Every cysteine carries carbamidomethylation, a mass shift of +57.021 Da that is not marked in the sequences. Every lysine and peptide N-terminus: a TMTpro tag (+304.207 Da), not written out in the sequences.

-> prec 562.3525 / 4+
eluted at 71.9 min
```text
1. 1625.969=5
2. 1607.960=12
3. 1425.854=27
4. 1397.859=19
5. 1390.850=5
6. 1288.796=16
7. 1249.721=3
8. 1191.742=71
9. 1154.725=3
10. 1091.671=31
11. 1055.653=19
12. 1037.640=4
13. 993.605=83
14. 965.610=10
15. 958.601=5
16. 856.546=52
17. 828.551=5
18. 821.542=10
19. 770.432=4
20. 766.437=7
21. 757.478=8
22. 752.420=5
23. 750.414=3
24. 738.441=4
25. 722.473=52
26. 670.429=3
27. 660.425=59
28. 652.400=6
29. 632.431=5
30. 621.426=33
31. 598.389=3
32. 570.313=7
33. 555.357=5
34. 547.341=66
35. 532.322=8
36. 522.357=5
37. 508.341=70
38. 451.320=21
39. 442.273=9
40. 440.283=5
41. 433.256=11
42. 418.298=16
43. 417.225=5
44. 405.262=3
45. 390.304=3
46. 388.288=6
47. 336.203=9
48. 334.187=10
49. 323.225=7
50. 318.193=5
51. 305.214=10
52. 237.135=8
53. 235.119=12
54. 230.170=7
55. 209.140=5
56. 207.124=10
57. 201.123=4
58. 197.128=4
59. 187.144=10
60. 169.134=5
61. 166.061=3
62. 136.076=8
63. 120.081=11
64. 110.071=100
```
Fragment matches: y(1) +K at 451.320; y(2) +G at 508.341; y(3) +I at 621.426; y(4) +T at 722.473; y(5) +V at 821.542; y(6) +H at 958.601; y(7) +P at 1055.653; y(8) +V at 1154.725; y(10) +HV at 1390.850; b(1) +I at 418.298; b(2) +E at 547.341; b(3) +I at 660.425; b(4) +P at 757.478; b(5) +V at 856.546; b(6) +H at 993.605; b(8) +VV at 1191.742; b(9) +P at 1288.796; b(10) +H at 1425.854; b(12) +VT at 1625.969; y(7)-H2O at 1037.640; b(12)-H2O at 1607.960; a(1) at 390.304; a(3) at 632.431; a(5) at 828.551; a(6) at 965.610; a(10) at 1397.859; int PV-CO at 169.134; int PV at 197.128; int VT at 201.123; int PH-CO at 207.124; int VH-CO at 209.140; int PH at 235.119; int VH at 237.135; int PVH at 334.187; int VHV at 336.203; int PVHV at 433.256; int PVHVV at 532.322; H immonium at 110.071; cleaved tag at 305.214
Possible sequences:
#1 IEIPVHVVPHVTIGK - very strong, 99%
Mods: only the fixed ones
Calculated mass: 2245.3808 Da
Share of listed intensity explained: 84%
Cleavages seen: 14 of 14
Source protein: Lys-63-specific deubiquitinase BRCC36 (Brcc3, B2RYM5)
Protein's organism: Rattus norvegicus
Measured neutral mass: 2245.381 Da
Residues whose order the peaks leave open: none

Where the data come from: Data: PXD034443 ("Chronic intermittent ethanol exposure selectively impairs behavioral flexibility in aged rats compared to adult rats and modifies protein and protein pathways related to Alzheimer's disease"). The sample is from Rattus norvegicus. Recorded for this sample: material: hippocampus; time: young adult (8 weeks old at start); tmt mix: ethanol gavage and water gavage rats; fraction: 16. The protein sample was treated with trypsin for digestion. The instrument in this experiment was Q Exactive HF.